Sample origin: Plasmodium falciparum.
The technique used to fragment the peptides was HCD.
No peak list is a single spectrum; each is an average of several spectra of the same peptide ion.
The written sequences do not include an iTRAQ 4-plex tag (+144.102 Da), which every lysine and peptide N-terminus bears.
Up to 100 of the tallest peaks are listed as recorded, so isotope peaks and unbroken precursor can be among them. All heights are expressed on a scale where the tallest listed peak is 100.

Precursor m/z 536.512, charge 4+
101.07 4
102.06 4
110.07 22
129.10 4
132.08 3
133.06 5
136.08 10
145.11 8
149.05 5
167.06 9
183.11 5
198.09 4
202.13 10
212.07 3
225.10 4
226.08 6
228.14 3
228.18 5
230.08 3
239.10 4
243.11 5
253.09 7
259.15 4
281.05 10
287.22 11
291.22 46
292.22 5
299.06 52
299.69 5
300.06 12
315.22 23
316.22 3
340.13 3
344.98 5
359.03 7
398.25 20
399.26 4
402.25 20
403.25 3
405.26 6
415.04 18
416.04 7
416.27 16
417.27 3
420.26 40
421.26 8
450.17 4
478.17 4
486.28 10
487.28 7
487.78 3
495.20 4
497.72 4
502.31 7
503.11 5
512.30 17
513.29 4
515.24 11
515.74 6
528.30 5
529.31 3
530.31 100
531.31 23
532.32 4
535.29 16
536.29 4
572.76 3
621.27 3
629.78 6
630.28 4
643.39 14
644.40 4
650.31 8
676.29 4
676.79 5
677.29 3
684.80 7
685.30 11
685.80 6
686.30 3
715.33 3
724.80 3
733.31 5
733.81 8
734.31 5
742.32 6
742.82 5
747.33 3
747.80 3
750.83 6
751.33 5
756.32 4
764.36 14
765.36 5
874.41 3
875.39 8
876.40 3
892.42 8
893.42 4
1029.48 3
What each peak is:
mz,ion
291.22,y1 +K
420.26,y2 +E
650.31,y4 +DD
764.36,y5 +N
892.42,y6 +Q
1029.48,y7 +H
515.24,y7(2+)
572.76,y8(2+) +D
629.78,y9(2+) +N
750.83,y11(2+) +NQ
202.13,b1 +G
315.22,b2 +I
416.27,b3 +T
530.31,b4 +N
643.39,b5 +I
402.25,y2-H2O
747.33,y5-NH3
874.41,y6-H2O
875.39,y6-NH3
621.27,y9-NH3(2+)
684.80,y10-H2O(2+)
685.30,y10-NH3(2+)
742.32,y11-NH3(2+)
398.25,b3-H2O
512.30,b4-H2O
287.22,a2
502.31,a4
225.10,int. DH-CO
228.14,int. NI
230.08,int. ND
243.11,int. NQ
253.09,int. DH
495.20,int. QNDH
101.07,imm(Q)
102.06,imm(E)
110.07,imm(H)
145.11,intact tag
292.22,y1+i
316.22,b2+i
399.26,b3-H2O+i
403.25,y2-H2O+i
417.27,b3+i
421.26,y2+i
515.74,y7(2+)+i
531.31,b4+i
532.32,b4+2i
630.28,y9(2+)+i
644.40,b5+i
685.80,y10-NH3(2+)+i
686.30,y10-NH3(2+)+2i
742.82,y11-NH3(2+)+i
751.33,y11(2+)+i
765.36,y5+i
876.40,y6-NH3+i
893.42,y6+i
Candidates, best first:
#1 GITNINQNDHQNDDEK [almost certain]
Modified residues: only the fixed ones; Elemental formula: C81[13C]6H139N27[15N]2O34; Calculated mass: 2142.0181 Da; Stretches of unproven order: N6-Q7